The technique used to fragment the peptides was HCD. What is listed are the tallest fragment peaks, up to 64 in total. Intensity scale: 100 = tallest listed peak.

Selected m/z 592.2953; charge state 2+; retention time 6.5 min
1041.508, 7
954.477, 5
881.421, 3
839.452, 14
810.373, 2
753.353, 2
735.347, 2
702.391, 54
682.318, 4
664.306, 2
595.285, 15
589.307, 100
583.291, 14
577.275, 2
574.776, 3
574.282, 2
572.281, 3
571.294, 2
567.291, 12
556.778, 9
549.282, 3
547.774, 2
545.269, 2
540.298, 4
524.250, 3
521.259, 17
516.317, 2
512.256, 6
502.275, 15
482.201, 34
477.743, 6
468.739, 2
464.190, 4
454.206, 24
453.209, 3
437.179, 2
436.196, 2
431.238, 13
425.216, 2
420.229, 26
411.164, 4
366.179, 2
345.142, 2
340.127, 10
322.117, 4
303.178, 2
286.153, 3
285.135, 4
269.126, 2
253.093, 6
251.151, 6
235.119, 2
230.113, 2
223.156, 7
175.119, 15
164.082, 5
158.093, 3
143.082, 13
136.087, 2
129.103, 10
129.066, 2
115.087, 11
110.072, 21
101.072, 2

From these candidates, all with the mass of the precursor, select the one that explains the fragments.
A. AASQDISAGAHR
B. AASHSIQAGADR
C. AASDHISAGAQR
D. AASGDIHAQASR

Option C: AASDHISAGAQR. Looking at matched b and y ions, we get 8 for A, 10 for B, 22 for C and 8 for D.

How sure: near certain, 99%
Peak identities:
| m/z | ion |
|---|---|
| 589.307 | y6+ |
| 702.391 | y7+ |
| 482.201 | b5+ |
| 420.229 | y8++ |
| 454.206 | a5+ |
| 110.072 | imm. H |
| 521.259 | y10++ |
| 175.119 | y1+ |
| 502.275 | y5+ |
| 595.285 | b6+ |
| 839.452 | y8+ |
| 583.291 | p-H2O++ |
| 431.238 | y4+ |
| 143.082 | b2+ |
| 567.291 | a6+ |
| 115.087 | a2+ |
| 340.127 | SDH internal |
| 556.778 | y11++ |
| 1041.508 | y10+ |
| 223.156 | HI-CO internal |
| 512.256 | y10-H2O++ |
| 253.093 | DH internal |
| 251.151 | HI internal |
| 477.743 | y9++ |
| 954.477 | y9+ |
| 682.318 | b7+ |
| 464.190 | b5-H2O+ |
| 322.117 | SDH-H2O internal |
| 411.164 | ASDH internal |
| 286.153 | y2-NH3+ |
| 881.421 | b10+ |
| 453.209 | SDHI internal |
| 572.281 | y6-NH3+ |
| 158.093 | y1-NH3+ |
| 810.373 | b9+ |
| 366.179 | DHI internal |
| 230.113 | b3+ |
| 468.739 | y9-H2O++ |
| 101.072 | imm. Q |
| 571.294 | y6-H2O+ |
| 753.353 | b8+ |
| 547.774 | y11-H2O++ |
| 577.275 | b6-H2O+ |
| 303.178 | y2+ |
| 129.066 | AG internal |
| 664.306 | b7-H2O+ |
| 735.347 | b8-H2O+ |
| 345.142 | b4+ |